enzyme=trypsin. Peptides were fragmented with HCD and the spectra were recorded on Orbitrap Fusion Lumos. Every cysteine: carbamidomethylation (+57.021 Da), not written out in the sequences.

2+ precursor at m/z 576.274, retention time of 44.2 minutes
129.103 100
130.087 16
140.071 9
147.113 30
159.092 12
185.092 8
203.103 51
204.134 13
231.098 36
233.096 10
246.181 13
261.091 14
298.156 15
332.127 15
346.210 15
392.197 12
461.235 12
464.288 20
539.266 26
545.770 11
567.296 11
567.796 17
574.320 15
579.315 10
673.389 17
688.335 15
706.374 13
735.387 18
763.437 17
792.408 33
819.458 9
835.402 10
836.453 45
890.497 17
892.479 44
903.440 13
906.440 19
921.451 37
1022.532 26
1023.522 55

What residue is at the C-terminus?
Residue: lysine (K).

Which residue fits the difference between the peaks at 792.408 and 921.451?
For a gap of 129.043, the match is glutamate (E), with residue mass 129.043.

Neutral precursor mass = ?
Result 1150.533 Da; calc: (m/z − 1.00728) × 2.

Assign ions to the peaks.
[(147.113, "y(1)"), (392.197, "y(3)"), (539.266, "y(4)"), (735.387, "y(6)"), (792.408, "y(7)"), (921.451, "y(8)"), (231.098, "b(2)"), (129.103, "y(1)-H2O"), (130.087, "y(1)-NH3"), (903.440, "y(8)-H2O"), (203.103, "a(2)")]

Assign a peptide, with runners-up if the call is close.
TEEGPVFNMK
Est. probability: 99%
Likely interfering peptide: KMEAIDFAVK/2 at m/z 576.31, with y(2) 246.181, y(4) 464.288, y(5) 579.315, b(6) 688.335, y(7) 763.437, b(7) 835.402, y(8) 892.479, b(8) 906.440, y(9) 1023.522